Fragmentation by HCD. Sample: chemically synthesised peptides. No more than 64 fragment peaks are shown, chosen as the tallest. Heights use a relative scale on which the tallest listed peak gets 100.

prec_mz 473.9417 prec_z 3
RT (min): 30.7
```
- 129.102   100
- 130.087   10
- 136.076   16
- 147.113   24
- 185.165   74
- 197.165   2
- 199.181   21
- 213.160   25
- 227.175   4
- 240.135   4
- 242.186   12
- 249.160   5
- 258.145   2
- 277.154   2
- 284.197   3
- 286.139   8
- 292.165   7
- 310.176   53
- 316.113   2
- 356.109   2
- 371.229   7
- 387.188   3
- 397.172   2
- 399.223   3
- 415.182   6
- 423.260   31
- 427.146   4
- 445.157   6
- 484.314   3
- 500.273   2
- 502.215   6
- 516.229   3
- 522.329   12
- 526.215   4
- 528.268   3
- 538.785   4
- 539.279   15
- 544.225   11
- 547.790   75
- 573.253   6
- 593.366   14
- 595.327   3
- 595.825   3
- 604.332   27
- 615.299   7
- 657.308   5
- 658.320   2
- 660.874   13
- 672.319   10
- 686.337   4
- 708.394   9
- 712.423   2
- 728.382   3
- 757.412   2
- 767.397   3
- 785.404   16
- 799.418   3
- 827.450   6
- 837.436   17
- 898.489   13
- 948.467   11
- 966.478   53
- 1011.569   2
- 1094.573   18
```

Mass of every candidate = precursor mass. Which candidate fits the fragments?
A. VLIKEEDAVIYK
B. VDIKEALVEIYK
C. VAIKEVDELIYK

Option A. Ion types: b and y; matched: 16 for A, 4 for B and 5 for C.

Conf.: 99%
Fragment annotation:
m/z 129.102: y1-18
m/z 130.087: y1-17
m/z 136.076: immonium Y
m/z 147.113: y1
m/z 185.165: a2
m/z 199.181: internal-LI-28
m/z 213.160: b2
m/z 227.175: internal-LI
m/z 240.135: internal-KE-18
m/z 242.186: internal-IK
m/z 249.160: internal-IY-28
m/z 258.145: internal-KE
m/z 277.154: internal-IY
m/z 284.197: internal-AVI
m/z 286.139: internal-DAV
m/z 292.165: y2-18
m/z 310.176: y2
m/z 316.113: internal-EDA
m/z 371.229: internal-IKE
m/z 387.188: internal-KEE
m/z 399.223: internal-DAVI
m/z 415.182: internal-EDAV
m/z 423.260: y3
m/z 445.157: internal-EEDA
m/z 484.314: internal-LIKE
m/z 500.273: internal-IKEE
m/z 502.215: internal-KEED
m/z 522.329: y4
m/z 538.785: y9-18(2+)
m/z 539.279: y9-17(2+)
m/z 547.790: y9(2+)
m/z 593.366: y5
m/z 595.327: y10-18(2+)
m/z 595.825: y10-18(2+)+i
m/z 604.332: y10(2+)
m/z 660.874: y11(2+)
m/z 708.394: y6
m/z 712.423: b6
m/z 827.450: b7
m/z 837.436: y7
m/z 898.489: b8
m/z 948.467: y8-18
m/z 966.478: y8
m/z 1094.573: y9